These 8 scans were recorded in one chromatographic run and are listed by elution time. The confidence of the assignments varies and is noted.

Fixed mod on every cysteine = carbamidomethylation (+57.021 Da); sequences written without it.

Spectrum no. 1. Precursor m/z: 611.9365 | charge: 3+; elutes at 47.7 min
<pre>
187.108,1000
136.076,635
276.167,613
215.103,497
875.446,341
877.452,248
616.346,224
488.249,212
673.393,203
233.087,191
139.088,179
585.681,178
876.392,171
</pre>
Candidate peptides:
  YDDAM[Oxidation]ALYGSDKPDTR	0.60
Matched peaks:
<pre>
187.108,1000 "?"
136.076,635 "imm. Y"
276.167,613 "y2"
215.103,497 "?"
875.446,341 "?"
877.452,248 "?"
616.346,224 "y5"
488.249,212 "y4"
673.393,203 "?"
233.087,191 "?"
139.088,179 "?"
585.681,178 "?"
876.392,171 "?"
</pre>

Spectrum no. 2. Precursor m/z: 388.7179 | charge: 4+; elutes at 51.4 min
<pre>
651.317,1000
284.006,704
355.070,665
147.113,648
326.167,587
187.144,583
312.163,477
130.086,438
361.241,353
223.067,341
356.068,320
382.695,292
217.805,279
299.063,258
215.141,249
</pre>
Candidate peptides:
  VREEHIGQEITLK	0.90
Formula: C67H114N20O22 | Precursor mass error: +0.5 ppm | Matched intensity: 54% | Cleavages seen: 3 of 12 | Protein match: Aspartate--tRNA ligase (aspS, Q04I59)
Matched peaks:
<pre>
651.317,1000 "b5"
284.006,704 "?"
355.070,665 "?"
147.113,648 "y1"
326.167,587 "b5^2"
187.144,583 "int. IT-28"
312.163,477 "?"
130.086,438 "y1-17"
361.241,353 "y3"
223.067,341 "?"
356.068,320 "?"
382.695,292 "?"
217.805,279 "?"
299.063,258 "?"
215.141,249 "int. IT"
</pre>

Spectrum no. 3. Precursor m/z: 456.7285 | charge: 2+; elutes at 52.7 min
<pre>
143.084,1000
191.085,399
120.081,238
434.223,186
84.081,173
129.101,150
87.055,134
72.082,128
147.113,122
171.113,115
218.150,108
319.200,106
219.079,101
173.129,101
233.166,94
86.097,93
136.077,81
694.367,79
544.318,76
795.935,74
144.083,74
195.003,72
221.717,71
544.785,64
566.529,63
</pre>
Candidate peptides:
  SMFLDTAK	0.99
Formula: C40H65N9O13S | Precursor mass error: +0.2 ppm | Matched intensity: 45% | Cleavages seen: 5 of 7 | Protein match: GTPase Obg (obg, Q04KK7)
Matched peaks:
<pre>
143.084,1000 "?"
191.085,399 "a2"
120.081,238 "imm. F"
434.223,186 "y4"
84.081,173 "imm. K-17"
129.101,150 "y1-18"
87.055,134 "?"
72.082,128 "?"
147.113,122 "y1"
171.113,115 "?"
218.150,108 "y2"
319.200,106 "y3"
219.079,101 "b2"
173.129,101 "?"
233.166,94 "?"
86.097,93 "imm. L/I"
136.077,81 "?"
694.367,79 "y6"
544.318,76 "?"
795.935,74 "?"
144.083,74 "?"
195.003,72 "?"
221.717,71 "?"
544.785,64 "?"
566.529,63 "?"
</pre>

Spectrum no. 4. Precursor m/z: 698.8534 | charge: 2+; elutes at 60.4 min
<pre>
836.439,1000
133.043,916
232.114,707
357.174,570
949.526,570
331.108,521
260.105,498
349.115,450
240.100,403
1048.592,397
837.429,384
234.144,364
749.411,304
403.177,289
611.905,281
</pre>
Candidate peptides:
  STCVISISDSISK	0.90
Formula: C57H101N15O23S | Precursor mass error: +0.5 ppm | Matched intensity: 75% | Cleavages seen: 5 of 12 | Protein match: Cps2I (cps2I, Q9ZII0)
Matched peaks:
<pre>
836.439,1000 "y8"
133.043,916 "imm. C(cam)"
232.114,707 "int. CV-28"
357.174,570 "?"
949.526,570 "y9"
331.108,521 "b3-18"
260.105,498 "int. CV"
349.115,450 "b3"
240.100,403 "?"
1048.592,397 "y10"
837.429,384 "?"
234.144,364 "y2"
749.411,304 "y7"
403.177,289 "?"
611.905,281 "?"
</pre>

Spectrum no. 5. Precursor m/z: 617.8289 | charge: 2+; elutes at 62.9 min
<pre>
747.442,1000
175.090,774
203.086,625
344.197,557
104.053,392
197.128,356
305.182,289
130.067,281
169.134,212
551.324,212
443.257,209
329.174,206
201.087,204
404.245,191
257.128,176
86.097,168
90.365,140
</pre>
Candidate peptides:
  MAEGVPVFVSAK	0.90
Formula: C56H91N13O16S | Precursor mass error: +0.4 ppm | Matched intensity: 84% | Cleavages seen: 5 of 11 | Protein match: Aminotransferase (aspC, A0A0H2ZNI6)
Matched peaks:
<pre>
747.442,1000 "y7"
175.090,774 "a2"
203.086,625 "b2"
344.197,557 "int. PVF"
104.053,392 "imm. M"
197.128,356 "int. VP"
305.182,289 "y3"
130.067,281 "?"
169.134,212 "int. VP-28"
551.324,212 "y5"
443.257,209 "y9-18^2"
329.174,206 "?"
201.087,204 "int. AE"
404.245,191 "y4"
257.128,176 "?"
86.097,168 "?"
90.365,140 "?"
</pre>

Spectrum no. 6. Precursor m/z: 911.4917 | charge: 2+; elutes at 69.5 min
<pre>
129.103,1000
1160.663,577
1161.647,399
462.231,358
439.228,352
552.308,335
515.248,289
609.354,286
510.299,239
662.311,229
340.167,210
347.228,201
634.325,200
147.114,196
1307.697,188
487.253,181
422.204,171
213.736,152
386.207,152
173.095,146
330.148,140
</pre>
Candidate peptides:
  AEKGEFPGGQVIVYSLK	0.90
Formula: C84H132N20O25 | Precursor mass error: +0.9 ppm | Matched intensity: 70% | Cleavages seen: 7 of 16 | Protein match: Membrane lipoprotein TmpC (SPD_0739, A0A0H2ZR79)
Matched peaks:
<pre>
129.103,1000 "y1-18"
1160.663,577 "y11"
1161.647,399 "?"
462.231,358 "int. KGEF"
439.228,352 "int. PGGQV"
552.308,335 "?"
515.248,289 "b5"
609.354,286 "y5"
510.299,239 "y4"
662.311,229 "b6"
340.167,210 "?"
347.228,201 "y3"
634.325,200 "?"
147.114,196 "y1"
1307.697,188 "?"
487.253,181 "a5"
422.204,171 "?"
213.736,152 "?"
386.207,152 "b4"
173.095,146 "a2"
330.148,140 "?"
</pre>

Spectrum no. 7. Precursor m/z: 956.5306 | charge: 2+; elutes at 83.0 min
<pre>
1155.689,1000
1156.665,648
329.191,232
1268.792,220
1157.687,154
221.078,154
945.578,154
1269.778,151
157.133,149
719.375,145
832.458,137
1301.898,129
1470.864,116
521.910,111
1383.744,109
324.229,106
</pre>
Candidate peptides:
  AIADASDLPIIIYNIPGR	0.90
Formula: C87H142N22O26 | Precursor mass error: +0.0 ppm | Matched intensity: 54% | Cleavages seen: 5 of 17 | Protein match: 4-hydroxy-tetrahydrodipicolinate synthase (dapA, Q04KR9)
Matched peaks:
<pre>
1155.689,1000 "y10"
1156.665,648 "?"
329.191,232 "y3"
1268.792,220 "y11"
1157.687,154 "?"
221.078,154 "?"
945.578,154 "?"
1269.778,151 "?"
157.133,149 "a2"
719.375,145 "y6"
832.458,137 "y7"
1301.898,129 "?"
1470.864,116 "?"
521.910,111 "?"
1383.744,109 "?"
324.229,106 "int. LPI"
</pre>

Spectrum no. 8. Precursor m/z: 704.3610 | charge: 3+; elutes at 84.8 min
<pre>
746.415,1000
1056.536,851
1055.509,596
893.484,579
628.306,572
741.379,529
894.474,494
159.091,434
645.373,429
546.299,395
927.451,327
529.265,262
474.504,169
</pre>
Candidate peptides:
  AGLDRDIWQYFTVNTGVR	0.90
Formula: C95H143N27O28 | Precursor mass error: +0.7 ppm | Matched intensity: 90% | Cleavages seen: 8 of 17 | Protein match: GMP synthase [glutamine-hydrolyzing] (guaA, Q04JQ8)
Matched peaks:
<pre>
746.415,1000 "y7"
1056.536,851 "y9"
1055.509,596 "b9"
893.484,579 "y8"
628.306,572 "b6"
741.379,529 "b7"
894.474,494 "?"
159.091,434 "imm. W"
645.373,429 "y6"
546.299,395 "y5"
927.451,327 "b8"
529.265,262 "y5-17"
474.504,169 "?"
</pre>

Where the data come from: The study covers Streptococcus pneumoniae TIGR4 and Streptococcus pneumoniae D39. The protease here was trypsin. Run on Q Exactive HF.